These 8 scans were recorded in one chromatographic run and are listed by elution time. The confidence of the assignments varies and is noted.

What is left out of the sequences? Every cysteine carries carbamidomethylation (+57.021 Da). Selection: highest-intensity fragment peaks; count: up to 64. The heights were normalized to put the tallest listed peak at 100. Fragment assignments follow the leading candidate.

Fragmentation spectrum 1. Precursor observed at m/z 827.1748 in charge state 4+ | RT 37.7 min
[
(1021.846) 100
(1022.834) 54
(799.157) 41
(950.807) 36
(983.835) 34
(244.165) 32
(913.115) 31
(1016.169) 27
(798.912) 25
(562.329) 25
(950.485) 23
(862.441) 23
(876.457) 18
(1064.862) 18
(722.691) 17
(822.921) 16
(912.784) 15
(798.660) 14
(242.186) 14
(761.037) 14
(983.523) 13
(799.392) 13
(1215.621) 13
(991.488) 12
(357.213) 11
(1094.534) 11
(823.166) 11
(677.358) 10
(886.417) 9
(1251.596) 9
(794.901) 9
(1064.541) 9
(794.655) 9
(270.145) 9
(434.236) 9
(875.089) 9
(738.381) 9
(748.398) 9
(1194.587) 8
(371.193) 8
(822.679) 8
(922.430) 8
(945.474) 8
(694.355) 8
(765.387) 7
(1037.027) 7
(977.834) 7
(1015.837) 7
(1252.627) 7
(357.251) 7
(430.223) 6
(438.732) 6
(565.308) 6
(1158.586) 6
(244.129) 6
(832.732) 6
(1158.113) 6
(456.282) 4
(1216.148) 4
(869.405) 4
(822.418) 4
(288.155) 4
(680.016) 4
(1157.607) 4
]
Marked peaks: 242.186: b2; 357.213: b3; 430.223: y8-NH3++; 434.236: y4; 438.732: y8++; 456.282: b4; 562.329: y5; 677.358: y6; 722.691: y18+++; 748.398: y7; 761.037: y19+++; 798.660: y27++++; 798.912: y27++++ isotope; 799.157: y27++++ 2nd isotope; 822.418: prec-H2O++++; 822.679: prec-NH3++++; 875.089: y22+++; 876.457: y8; 912.784: y23+++; 913.115: y23+++ isotope; 950.485: y24+++; 991.488: y9; 1021.846: y26+++; 1064.541: y27+++; 1157.607: b19++; 1158.113: b19++ isotope
Peptide: LKDVLLQVDDERRNAEQYKDQADKASTR as its M+1 isotope
Chance of being right: 40%
Lower-ranked matches: LKDVLLQVDDERRN[Deamidated]AEQYKDQADKASTR [20%]; LKDVLLQ[Deamidated]VDDERRNAEQYKDQADKASTR [15%]; LKDVLLQVDDERRNAEQ[Deamidated]YKDQADKASTR [15%]

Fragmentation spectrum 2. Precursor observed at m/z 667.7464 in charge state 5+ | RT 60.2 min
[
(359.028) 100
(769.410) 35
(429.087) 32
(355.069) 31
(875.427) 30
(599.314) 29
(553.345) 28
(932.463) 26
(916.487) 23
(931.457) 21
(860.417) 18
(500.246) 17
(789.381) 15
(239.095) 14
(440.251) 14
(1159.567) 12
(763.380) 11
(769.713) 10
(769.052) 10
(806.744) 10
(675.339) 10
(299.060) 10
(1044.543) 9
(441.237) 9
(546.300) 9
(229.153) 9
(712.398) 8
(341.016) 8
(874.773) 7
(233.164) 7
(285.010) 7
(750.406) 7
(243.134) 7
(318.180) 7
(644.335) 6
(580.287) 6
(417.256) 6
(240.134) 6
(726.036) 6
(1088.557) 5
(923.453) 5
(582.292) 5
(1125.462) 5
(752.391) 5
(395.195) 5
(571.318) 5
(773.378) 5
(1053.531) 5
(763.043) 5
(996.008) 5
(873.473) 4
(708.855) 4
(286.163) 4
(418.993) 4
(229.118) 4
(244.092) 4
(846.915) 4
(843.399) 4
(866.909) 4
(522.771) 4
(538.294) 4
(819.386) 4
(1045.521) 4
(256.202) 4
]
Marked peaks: 229.118: internal DI; 240.134: b2-NH3; 243.134: internal LE; 244.092: internal QD; 318.180: internal LGF; 395.195: y6++; 417.256: y3; 500.246: b4; 522.771: y9++; 546.300: y4; 571.318: a5; 580.287: y10++; 582.292: b5-NH3; 599.314: b5; 644.335: y11++; 675.339: y5; 708.855: y12++; 712.398: b6; 726.036: y19+++; 752.391: b7-NH3; 769.052: y20+++; 769.410: b7; 773.378: y13++; 789.381: y6; 806.744: y21+++; 843.399: y7-NH3; 846.915: y14++; 860.417: y7; 866.909: y15-NH3++; 874.773: y23+++; 875.427: y15++; 916.487: b8; 923.453: y16-NH3++; 931.457: y8; 932.463: y8 isotope; 996.008: y17++; 1044.543: y9; 1088.557: y19++; 1159.567: y10
Peptide: KQQDVLGFLEANKIGFEEKDIAANEENRK as its M+1 isotope
Chance of being right: 90%

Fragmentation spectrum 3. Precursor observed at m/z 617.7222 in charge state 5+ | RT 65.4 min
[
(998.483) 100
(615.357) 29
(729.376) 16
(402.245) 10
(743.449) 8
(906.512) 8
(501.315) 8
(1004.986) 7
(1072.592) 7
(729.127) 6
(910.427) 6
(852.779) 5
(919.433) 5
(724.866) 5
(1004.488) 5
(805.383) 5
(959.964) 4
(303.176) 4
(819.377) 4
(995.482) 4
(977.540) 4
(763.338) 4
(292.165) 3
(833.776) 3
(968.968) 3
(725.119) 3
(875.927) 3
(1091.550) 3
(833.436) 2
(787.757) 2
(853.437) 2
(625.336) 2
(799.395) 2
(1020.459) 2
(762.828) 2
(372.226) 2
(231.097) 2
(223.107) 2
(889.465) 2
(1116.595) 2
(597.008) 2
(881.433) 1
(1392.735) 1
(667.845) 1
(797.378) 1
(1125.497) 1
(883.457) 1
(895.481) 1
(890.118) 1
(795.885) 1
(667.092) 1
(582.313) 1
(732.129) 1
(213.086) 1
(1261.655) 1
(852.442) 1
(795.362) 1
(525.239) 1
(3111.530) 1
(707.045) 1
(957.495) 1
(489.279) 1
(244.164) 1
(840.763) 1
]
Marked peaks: 244.164: a3; 303.176: y3; 372.226: y7++; 402.245: y4; 489.279: y9++; 501.315: y5; 597.008: y16+++; 615.357: y6; 707.045: y19+++; 743.449: y7; 787.757: y21+++; 833.436: y22+++; 833.776: y22+++ isotope; 852.442: y23+++; 852.779: y23+++ isotope; 906.512: y8; 977.540: y9; 995.482: b18-H2O++; 1004.488: b18++; 1004.986: b18++ isotope; 1116.595: y20++
Peptide: AVTEQGHELSNEERNLLSVAYKNVVGAR as its M+1 isotope
Chance of being right: 90%

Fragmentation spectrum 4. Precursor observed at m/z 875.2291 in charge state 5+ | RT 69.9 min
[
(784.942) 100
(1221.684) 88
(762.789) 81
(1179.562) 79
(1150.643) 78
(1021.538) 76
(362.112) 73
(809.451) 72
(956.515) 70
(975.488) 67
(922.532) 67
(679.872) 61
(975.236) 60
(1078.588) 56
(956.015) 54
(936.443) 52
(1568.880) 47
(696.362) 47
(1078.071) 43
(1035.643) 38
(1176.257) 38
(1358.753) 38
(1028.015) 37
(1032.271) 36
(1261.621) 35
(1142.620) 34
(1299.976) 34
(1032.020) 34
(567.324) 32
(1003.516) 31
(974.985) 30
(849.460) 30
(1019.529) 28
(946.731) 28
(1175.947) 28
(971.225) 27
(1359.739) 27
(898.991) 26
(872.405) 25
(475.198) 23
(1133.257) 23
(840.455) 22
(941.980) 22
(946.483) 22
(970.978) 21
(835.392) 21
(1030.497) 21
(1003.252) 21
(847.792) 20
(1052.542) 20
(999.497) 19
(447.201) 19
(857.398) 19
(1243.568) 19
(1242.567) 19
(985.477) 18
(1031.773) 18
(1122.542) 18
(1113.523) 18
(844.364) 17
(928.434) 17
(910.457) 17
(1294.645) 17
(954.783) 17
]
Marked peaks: 362.112: b3; 447.201: a4; 475.198: b4; 567.324: y4; 679.872: y11++; 696.362: y5; 784.942: y13++; 809.451: y6; 840.455: y14-H2O++; 849.460: y14++; 898.991: y15++; 922.532: y7; 956.015: y16++; 956.515: y16++ isotope; 1021.538: y17++; 1078.071: y18++; 1150.643: y9; 1221.684: y10; 1358.753: y11; 1568.880: y13
Peptide: SCNLDEQQELVERDDEKQLMNVEPIHADILLETYKR as its M+1 isotope
Chance of being right: 85%

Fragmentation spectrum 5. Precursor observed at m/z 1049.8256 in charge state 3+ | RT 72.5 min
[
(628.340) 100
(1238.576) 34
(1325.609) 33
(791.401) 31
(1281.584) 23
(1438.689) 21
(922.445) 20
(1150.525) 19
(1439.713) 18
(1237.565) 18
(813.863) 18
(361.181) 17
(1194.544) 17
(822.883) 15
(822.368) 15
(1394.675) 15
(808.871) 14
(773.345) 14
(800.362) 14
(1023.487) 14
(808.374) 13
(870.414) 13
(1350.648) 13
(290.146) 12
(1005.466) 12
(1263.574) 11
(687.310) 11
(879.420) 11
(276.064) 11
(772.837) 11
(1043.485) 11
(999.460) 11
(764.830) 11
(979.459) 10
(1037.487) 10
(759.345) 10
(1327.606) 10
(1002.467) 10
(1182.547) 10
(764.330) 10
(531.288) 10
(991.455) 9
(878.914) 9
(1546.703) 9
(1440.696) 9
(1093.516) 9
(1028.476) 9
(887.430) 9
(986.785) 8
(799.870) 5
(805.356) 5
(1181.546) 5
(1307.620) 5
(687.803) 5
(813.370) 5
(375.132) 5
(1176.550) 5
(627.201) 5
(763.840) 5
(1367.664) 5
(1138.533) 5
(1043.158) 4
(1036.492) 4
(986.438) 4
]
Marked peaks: 276.064: b2; 290.146: y2; 361.181: y3; 531.288: y5; 628.340: y6; 791.401: y7; 922.445: y8; 999.460: b8-NH3; 1023.487: y9; 1043.485: prec-H2O+++; 1181.546: y11; 1182.547: y11 isotope; 1238.576: y12; 1325.609: y13
Peptide: CDIDIRKDLYANNVMSGGTTMYPGIADR as its M+1 isotope
Chance of being right: 75%
Lower-ranked matches: CDIDIRKDLYANN[Deamidated]VMSGGTTMYPGIADR [10%]; CDIDIRKDLYAN[Deamidated]NVMSGGTTMYPGIADR [5%]

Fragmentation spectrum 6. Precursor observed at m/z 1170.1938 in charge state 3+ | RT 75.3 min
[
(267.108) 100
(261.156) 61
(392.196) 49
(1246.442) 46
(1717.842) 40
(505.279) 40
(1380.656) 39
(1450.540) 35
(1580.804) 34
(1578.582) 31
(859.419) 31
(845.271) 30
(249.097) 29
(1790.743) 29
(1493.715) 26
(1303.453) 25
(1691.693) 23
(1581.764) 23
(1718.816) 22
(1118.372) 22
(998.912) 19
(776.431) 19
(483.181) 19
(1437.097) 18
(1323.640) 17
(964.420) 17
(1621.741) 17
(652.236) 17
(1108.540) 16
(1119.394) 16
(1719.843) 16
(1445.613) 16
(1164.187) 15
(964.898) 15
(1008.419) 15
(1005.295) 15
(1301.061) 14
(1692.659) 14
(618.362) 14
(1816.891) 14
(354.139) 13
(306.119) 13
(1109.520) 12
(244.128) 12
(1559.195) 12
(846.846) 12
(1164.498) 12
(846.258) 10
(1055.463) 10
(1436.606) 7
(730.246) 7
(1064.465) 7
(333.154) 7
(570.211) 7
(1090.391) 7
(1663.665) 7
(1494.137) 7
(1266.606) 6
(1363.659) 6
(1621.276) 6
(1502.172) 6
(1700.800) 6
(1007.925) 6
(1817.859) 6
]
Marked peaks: 244.128: y2-NH3; 249.097: b2-H2O; 261.156: y2; 267.108: b2; 333.154: internal QGF; 354.139: b3; 392.196: y3; 483.181: b4; 505.279: y4; 570.211: b5; 618.362: y5; 652.236: b11++; 730.246: b6; 776.431: y7; 845.271: b7; 859.419: y18++; 964.420: b16++; 998.912: b17-H2O++; 1005.295: b8; 1007.925: b17++; 1008.419: b17++ isotope; 1055.463: b18-H2O++; 1064.465: b18++; 1090.391: a9; 1108.540: y11; 1118.372: b9; 1164.187: prec-NH3+++; 1246.442: b10; 1266.606: y13; 1301.061: b25++; 1303.453: b11; 1323.640: y14; 1380.656: y15; 1436.606: b28-H2O++; 1437.097: b28-NH3++; 1445.613: b28++; 1450.540: b12; 1493.715: y16; 1502.172: b29++; 1578.582: b13; 1691.693: b14; 1700.800: y18-NH3; 1717.842: y18; 1790.743: b15; 1816.891: y19
Peptide: HESESCDCLQGFQIVHSLGGGTGSGMGTLLMNK as its M+1 isotope
Chance of being right: 90%

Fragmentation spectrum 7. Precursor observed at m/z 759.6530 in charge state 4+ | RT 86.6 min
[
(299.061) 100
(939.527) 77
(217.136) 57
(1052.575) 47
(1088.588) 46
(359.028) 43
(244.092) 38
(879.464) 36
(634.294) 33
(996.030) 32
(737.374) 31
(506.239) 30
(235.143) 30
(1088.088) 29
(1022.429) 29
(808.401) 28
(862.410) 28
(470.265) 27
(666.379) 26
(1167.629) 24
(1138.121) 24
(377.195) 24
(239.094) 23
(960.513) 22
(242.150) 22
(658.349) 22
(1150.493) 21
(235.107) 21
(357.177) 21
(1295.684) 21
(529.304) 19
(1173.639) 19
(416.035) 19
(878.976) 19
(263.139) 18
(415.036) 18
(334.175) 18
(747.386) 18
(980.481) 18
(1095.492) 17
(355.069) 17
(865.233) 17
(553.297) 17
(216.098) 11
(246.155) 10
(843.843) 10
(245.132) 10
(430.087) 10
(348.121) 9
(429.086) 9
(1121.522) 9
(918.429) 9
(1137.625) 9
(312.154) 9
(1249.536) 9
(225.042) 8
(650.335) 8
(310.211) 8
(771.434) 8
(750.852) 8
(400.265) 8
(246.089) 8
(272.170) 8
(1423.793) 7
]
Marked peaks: 217.136: a2; 242.150: internal AVA; 245.132: b2; 272.170: y2; 334.175: internal YGI; 357.177: internal QDL; 400.265: y3; 470.265: y8++; 529.304: y4; 658.349: y5; 771.434: y6; 878.976: y15++; 939.527: y8; 960.513: y16++; 996.030: y17++; 1052.575: y18++; 1088.088: y19++; 1088.588: y19++ isotope; 1137.625: y20++; 1138.121: y20++ isotope; 1167.629: y10; 1295.684: y11; 1423.793: y12
Peptide: LMNETTAVALAYGIYKQDLPALEEKPR as its M+1 isotope
Chance of being right: 90%

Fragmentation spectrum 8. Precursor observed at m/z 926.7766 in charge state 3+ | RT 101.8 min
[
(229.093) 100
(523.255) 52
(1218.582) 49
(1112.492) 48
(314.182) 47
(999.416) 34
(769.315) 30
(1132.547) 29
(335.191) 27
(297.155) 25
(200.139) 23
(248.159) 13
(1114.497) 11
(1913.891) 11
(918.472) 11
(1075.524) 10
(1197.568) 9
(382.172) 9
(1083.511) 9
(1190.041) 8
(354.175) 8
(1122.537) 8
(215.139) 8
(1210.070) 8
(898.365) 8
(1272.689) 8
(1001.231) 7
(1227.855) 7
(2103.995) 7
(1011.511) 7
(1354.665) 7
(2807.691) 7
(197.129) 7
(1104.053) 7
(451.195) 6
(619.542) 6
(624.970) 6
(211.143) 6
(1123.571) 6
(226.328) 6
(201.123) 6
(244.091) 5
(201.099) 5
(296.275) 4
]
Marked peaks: 197.129: internal LT-H2O; 201.099: a3; 215.139: internal LT; 229.093: b3; 248.159: y2; 335.191: y3; 382.172: b5-NH3; 523.255: y5; 769.315: y7; 898.365: y8; 918.472: y16++; 999.416: y9; 1011.511: y18++; 1075.524: y20++; 1104.053: y21++; 1112.492: y10; 1132.547: y22++; 1197.568: b14; 1210.070: y24-NH3++; 1218.582: y24++
Peptide: GGNIGDGGGAADRVINQILTEMDGMSTK as its M+1 isotope
Chance of being right: 90%

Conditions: This one is from Homo sapiens. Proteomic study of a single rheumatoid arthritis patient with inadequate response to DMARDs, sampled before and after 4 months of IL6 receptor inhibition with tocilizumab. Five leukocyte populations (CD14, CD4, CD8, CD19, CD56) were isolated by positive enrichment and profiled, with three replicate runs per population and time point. Recorded for this sample: clinical group: rheumatoid arthritis; material: CD4+ T cells; method: LC-MS/MS Q Exactive. Protease: trypsin. Fragmentation by HCD.